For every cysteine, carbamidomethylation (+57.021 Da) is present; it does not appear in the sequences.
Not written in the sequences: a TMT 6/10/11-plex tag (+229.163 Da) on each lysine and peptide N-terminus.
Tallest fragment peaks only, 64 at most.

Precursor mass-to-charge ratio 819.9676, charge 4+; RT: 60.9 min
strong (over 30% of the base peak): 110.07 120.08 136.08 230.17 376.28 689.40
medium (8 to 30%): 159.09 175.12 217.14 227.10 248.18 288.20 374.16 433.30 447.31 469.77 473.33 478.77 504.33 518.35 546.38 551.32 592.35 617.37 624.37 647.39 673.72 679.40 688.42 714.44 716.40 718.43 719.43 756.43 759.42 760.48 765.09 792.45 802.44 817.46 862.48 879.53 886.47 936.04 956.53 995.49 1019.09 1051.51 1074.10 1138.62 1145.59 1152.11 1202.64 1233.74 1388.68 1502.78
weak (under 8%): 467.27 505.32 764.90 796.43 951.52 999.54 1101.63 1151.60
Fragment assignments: 120.08 -> immonium F, 230.17 -> intact tag, 376.28 -> y1, 447.31 -> y2, 518.35 -> y3, 624.37 -> b11^3, 647.39 -> y4, 714.44 -> b7^2, 716.40 -> b13^3, 759.42 -> b14^3, 760.48 -> y5, 936.04 -> b11^2, 1074.10 -> b13^2, 1138.62 -> b14^2, 1202.64 -> b15^2
Candidate: AKPKEADESLNFEEQILEAAK (high, 99%)
Modifications: only the fixed ones
Molecular formula: C135[13C]16H246N30[15N]4O45
Intensity explained: 37%
Order not fixed by the main ion series: A1-D7, E8-N11, F12-E13

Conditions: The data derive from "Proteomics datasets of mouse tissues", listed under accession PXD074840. Source species: Mus musculus. Conditions of this sample: strain: C57BL/6N; sex: male and female mixed in TMT set. Peptides were produced with trypsin as the protease. For these measurements the instrument was Orbitrap Exploris 240 and fragmentation was done by HCD.